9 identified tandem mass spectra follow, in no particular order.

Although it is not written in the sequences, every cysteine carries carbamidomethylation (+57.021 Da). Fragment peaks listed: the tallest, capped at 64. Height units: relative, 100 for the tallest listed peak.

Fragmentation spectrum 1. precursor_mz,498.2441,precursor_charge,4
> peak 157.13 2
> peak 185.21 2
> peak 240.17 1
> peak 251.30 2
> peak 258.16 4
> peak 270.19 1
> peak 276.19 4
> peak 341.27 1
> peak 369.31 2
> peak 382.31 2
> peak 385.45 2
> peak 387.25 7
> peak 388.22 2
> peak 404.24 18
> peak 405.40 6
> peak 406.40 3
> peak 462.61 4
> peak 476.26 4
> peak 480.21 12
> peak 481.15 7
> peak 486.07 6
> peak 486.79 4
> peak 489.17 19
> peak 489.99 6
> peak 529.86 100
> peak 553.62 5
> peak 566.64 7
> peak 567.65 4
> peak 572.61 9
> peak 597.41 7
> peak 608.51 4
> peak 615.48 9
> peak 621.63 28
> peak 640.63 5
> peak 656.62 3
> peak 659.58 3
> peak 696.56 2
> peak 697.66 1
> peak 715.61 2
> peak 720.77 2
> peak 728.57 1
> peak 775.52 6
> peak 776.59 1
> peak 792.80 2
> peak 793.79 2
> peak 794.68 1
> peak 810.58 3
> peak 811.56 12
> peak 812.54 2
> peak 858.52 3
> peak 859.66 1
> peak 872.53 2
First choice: KCDIRPDDSKEQLEEK
Confidence: 99%
PTMs: only the fixed ones
Formula: C81H136N24O32S
Stretches of unproven order: C2-D3, I4-R5, P6-D7, D8-K10, E11-E14, E15-K16
Ions assigned: 276.19 y2, 775.52 y6, 553.62 y9 2+, 659.58 y11 2+, 529.86 y13 3+, 621.63 y15 3+, 404.24 b3, 608.51 b10 2+, 572.61 b14 3+, 258.16 y2-H2O, 615.48 b15 3+ or y15-H2O 3+, 776.59 y6 isotope

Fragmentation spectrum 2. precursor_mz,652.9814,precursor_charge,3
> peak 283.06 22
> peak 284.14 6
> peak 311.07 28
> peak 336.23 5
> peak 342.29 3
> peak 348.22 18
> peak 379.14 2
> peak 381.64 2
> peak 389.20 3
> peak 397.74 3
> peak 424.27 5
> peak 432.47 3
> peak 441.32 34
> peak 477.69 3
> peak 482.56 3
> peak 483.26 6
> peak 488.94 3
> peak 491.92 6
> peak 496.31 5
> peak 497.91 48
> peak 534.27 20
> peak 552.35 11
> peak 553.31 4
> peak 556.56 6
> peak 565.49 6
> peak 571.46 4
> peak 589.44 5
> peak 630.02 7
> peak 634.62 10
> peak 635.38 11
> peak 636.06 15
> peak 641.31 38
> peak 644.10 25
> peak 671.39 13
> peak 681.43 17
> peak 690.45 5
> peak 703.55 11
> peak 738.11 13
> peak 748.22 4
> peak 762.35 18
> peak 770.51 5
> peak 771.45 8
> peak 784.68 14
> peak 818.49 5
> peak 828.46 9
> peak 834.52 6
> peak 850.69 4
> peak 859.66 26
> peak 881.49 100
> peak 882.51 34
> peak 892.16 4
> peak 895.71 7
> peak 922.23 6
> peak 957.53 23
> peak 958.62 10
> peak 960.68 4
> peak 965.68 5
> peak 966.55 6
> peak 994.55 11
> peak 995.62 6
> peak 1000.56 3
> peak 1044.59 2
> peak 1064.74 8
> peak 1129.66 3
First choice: RILNGESTEEFEYVDR
Confidence: 99%
PTMs: none
Formula: C84H129N23O31
Stretches of unproven order: R1-S7, T8-E9, D15-R16
Ions assigned: 389.20 y3, 552.35 y4, 681.43 y5, 828.46 y6, 957.53 y7, 770.51 b7, 1000.56 b9, 1129.66 b10, 565.49 b10 2+, 703.55 b12 2+, 834.52 b14 2+, 534.27 y4-H2O, 553.31 y4 isotope, 958.62 y7 isotope

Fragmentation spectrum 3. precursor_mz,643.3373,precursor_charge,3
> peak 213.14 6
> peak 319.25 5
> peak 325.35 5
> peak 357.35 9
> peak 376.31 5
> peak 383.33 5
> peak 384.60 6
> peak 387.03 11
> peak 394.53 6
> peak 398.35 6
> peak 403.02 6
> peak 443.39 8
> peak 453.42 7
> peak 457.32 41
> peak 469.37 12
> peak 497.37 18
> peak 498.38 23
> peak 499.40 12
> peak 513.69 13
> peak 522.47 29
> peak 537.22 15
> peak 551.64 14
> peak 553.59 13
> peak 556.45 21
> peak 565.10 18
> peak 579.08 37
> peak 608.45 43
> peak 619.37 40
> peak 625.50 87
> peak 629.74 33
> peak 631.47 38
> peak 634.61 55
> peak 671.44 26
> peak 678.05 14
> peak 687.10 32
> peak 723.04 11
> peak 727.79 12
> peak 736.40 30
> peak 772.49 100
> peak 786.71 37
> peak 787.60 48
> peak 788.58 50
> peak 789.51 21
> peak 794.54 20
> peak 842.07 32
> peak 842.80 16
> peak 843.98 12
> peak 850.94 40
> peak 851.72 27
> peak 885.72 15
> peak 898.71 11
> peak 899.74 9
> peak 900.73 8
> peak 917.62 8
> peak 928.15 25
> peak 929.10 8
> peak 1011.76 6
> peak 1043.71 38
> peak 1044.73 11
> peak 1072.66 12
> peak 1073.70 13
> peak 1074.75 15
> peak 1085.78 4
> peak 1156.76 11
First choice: NLESQKDDLITDVPVNK
Confidence: 99%
PTMs: none
Formula: C82H138N22O31
Stretches of unproven order: N1-L2, S4-L9, P14-K17
Ions assigned: 457.32 y4, 556.45 y5, 671.44 y6, 772.49 y7, 387.03 y7 2+, 443.39 y8 2+, 786.71 y14 2+, 850.94 y15 2+, 357.35 b3, 522.47 b9 2+, 1156.76 b10, 579.08 b10 2+, 629.74 b11 2+, 687.10 b12 2+, 736.40 b13 2+, 898.71 y16-H2O 2+, 678.05 b12-H2O 2+

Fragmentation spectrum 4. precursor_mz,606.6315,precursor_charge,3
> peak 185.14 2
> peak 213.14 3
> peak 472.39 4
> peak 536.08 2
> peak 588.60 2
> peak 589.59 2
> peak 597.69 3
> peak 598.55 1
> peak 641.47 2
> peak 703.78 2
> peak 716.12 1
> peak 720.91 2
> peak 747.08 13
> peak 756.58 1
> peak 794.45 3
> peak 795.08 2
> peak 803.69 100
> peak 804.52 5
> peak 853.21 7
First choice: IVISDKGDSFDYETTK
Confidence: 90%
PTMs: none
Formula: C80H124N18O30
Stretches of unproven order: S4-D11, Y12-K16
Ions assigned: 641.47 y5, 747.08 y13 2+, 803.69 y14 2+, 853.21 y15 2+, 213.14 b2, 589.59 b11 2+, 794.45 y14-H2O 2+, 185.14 a2

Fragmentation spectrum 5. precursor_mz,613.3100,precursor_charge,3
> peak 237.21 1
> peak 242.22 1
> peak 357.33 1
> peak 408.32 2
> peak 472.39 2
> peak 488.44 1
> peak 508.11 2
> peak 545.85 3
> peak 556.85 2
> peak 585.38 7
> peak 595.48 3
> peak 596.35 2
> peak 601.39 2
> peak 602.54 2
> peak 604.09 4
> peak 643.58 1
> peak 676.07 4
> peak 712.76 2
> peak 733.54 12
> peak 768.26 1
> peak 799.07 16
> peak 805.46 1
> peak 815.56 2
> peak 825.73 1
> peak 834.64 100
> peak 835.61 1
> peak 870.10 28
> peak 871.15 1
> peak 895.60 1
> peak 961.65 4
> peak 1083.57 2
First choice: VAAMDFIFKDDPAELR
Confidence: 99%
PTMs: none
Formula: C83H128N20O25S
Stretches of unproven order: D5-F6, K9-D11, P12-R16
Ions assigned: 585.38 y5, 545.85 y9 2+, 602.54 y10 2+, 733.54 y12 2+, 799.07 y13 2+, 834.64 y14 2+, 556.85 y14 3+, 870.10 y15 2+, 895.60 b8

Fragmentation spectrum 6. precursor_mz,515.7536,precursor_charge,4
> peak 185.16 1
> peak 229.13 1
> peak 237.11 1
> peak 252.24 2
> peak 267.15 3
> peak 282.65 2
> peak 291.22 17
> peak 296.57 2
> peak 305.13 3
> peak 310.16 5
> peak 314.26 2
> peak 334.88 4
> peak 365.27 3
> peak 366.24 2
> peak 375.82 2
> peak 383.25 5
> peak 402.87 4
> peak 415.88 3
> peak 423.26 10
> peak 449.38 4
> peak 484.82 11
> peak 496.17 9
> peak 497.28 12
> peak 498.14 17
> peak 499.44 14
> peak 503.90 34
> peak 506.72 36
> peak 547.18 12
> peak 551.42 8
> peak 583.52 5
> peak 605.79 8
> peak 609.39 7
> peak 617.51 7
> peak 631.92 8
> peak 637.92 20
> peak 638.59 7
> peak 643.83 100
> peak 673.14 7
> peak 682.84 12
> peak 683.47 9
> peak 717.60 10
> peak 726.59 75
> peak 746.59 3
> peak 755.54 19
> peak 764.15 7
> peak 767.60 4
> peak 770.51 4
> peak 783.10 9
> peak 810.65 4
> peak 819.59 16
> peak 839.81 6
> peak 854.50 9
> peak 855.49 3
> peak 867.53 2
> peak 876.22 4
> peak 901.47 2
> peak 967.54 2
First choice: MNHLLSMEHLSTDQIYK
Confidence: 99%
PTMs: none
Formula: C89H142N24O28S2
Stretches of unproven order: N2-H3, E8-H9, T12-D13, Y16-K17
Ions assigned: 310.16 y2, 423.26 y3, 551.42 y4, 767.60 y6, 854.50 y7, 967.54 y8, 617.51 y10 2+, 682.84 y11 2+, 726.59 y12 2+, 783.10 y13 2+, 839.81 y14 2+, 643.83 y16 3+, 383.25 b3, 496.17 b4, 609.39 b5, 547.18 b9 2+, 755.54 b13 2+, 503.90 b13 3+, 819.59 b14 2+, 876.22 b15 2+, 717.60 y12-H2O 2+, 855.49 y7 isotope

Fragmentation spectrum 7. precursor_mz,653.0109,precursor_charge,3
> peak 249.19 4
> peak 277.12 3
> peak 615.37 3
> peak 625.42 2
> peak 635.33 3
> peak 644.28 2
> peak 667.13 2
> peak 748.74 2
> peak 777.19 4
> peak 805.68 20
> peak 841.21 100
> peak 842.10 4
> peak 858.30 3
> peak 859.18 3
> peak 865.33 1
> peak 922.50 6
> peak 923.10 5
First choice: IYAGGYAGEILNDLGFKR
Confidence: 90%
PTMs: none
Formula: C90H137N23O26
Stretches of unproven order: G5-Y6, A7-R18
Ions assigned: 777.19 y14 2+, 805.68 y15 2+, 841.21 y16 2+, 922.50 y17 2+, 615.37 y17 3+, 277.12 b2, 625.42 b6, 249.19 a2

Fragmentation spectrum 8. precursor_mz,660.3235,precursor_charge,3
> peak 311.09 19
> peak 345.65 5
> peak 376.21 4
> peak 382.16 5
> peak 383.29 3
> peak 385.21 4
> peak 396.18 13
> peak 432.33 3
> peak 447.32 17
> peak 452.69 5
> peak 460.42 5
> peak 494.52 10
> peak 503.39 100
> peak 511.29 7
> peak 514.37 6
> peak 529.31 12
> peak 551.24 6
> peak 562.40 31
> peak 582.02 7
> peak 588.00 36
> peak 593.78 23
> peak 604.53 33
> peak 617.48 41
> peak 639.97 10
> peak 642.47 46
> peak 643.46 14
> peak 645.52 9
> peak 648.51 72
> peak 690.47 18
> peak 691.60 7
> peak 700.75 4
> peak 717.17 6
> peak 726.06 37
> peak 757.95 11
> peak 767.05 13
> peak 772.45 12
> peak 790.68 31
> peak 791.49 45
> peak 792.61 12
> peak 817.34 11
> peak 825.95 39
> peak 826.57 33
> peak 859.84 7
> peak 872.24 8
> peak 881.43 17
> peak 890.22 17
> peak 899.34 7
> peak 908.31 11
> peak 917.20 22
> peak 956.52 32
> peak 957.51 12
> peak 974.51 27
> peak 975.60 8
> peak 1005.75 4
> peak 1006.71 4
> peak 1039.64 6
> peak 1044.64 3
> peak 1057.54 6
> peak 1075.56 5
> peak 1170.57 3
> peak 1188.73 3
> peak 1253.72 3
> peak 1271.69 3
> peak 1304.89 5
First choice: EAQAEKDSDTLTKDASAAK
Confidence: 99%
PTMs: none
Formula: C80H135N23O35
Stretches of unproven order: K6-D7, S8-D9, S16-A18
Ions assigned: 376.21 y4, 447.32 y5, 562.40 y6, 690.47 y7, 791.49 y8, 1005.75 y10, 503.39 y10 2+, 604.53 y12 2+, 726.06 y14 2+, 790.68 y15 2+, 825.95 y16 2+, 890.22 y17 2+, 593.78 y17 3+, 617.48 y18 3+, 529.31 b5, 772.45 b7, 974.51 b9, 1075.56 b10, 1188.73 b11, 645.52 b12 2+, 767.05 b14 2+, 917.20 b18 2+, 494.52 y10-H2O 2+, 382.16 b4-H2O, 511.29 b5-H2O, 956.52 b9-H2O, 1057.54 b10-H2O, 1170.57 b11-H2O, 1271.69 b12-H2O, 757.95 b14-H2O 2+, 588.00 b17 3+ or y17-H2O 3+, 691.60 y7 isotope, 792.61 y8 isotope, 957.51 b9-H2O isotope, 975.60 b9 isotope

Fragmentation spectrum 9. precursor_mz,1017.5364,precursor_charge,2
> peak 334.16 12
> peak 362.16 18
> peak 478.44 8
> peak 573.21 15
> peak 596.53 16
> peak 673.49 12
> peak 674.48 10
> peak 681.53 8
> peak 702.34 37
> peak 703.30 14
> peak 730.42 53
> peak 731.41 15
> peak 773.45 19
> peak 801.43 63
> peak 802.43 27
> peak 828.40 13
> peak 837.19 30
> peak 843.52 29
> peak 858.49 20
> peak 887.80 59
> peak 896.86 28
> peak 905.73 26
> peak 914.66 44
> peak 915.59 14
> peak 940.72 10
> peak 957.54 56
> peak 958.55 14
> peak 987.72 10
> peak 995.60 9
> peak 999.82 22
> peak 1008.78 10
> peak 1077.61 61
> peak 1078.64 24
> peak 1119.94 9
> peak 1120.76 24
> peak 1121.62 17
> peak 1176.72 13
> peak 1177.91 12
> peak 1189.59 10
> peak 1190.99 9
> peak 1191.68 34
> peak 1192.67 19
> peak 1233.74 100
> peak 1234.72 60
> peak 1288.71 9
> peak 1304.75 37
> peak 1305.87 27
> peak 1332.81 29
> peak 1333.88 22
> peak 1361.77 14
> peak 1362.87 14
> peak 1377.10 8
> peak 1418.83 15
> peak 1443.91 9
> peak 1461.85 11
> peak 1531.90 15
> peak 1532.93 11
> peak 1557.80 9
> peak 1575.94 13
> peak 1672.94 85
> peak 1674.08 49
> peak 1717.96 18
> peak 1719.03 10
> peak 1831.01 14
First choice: (pyro)-QLHPNEVGVYALGGLGEIGK
Confidence: 99%
PTMs: cyclisation to pyroglutamate on the N-terminus
Formula: C92H144N24O28
Stretches of unproven order: Q1-L2, G16-E17, G19-K20
Ions assigned: 673.49 y7, 730.42 y8, 843.52 y9, 914.66 y10, 1077.61 y11, 1176.72 y12, 1233.74 y13, 1332.81 y14, 1461.85 y15, 1575.94 y16, 1672.94 y17, 837.19 y17 2+, 905.73 y18 2+, 362.16 b3, 573.21 b5, 702.34 b6, 801.43 b7, 858.49 b8, 957.54 b9, 1191.68 b11, 596.53 b11 2+, 1304.75 b12, 1361.77 b13, 681.53 b13 2+, 1418.83 b14, 1531.90 b15, 1717.96 b17, 1831.01 b18, 1443.91 y15-H2O, 334.16 a3, 773.45 a7, 1008.78 p-H2O 2+, 703.30 b6 isotope, 731.41 y8 isotope, 802.43 b7 isotope, 915.59 y10 isotope, 958.55 b9 isotope, 1078.64 y11 isotope, 1192.67 b11 isotope, 1234.72 y13 isotope, 1305.87 b12 isotope, 1333.88 y14 isotope, 1362.87 b13 isotope, 1532.93 b15 isotope, 1674.08 y17 isotope, 1719.03 b17 isotope

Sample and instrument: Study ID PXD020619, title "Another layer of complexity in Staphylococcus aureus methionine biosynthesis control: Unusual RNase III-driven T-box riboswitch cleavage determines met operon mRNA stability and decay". The sample was taken from Staphylococcus aureus subsp. aureus str. Newman. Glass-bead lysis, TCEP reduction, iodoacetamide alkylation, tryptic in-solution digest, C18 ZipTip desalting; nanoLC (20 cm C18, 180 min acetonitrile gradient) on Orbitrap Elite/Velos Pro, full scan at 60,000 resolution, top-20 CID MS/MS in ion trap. The protease here was trypsin. Fragment masses are of low resolution, good to about 0.5 m/z.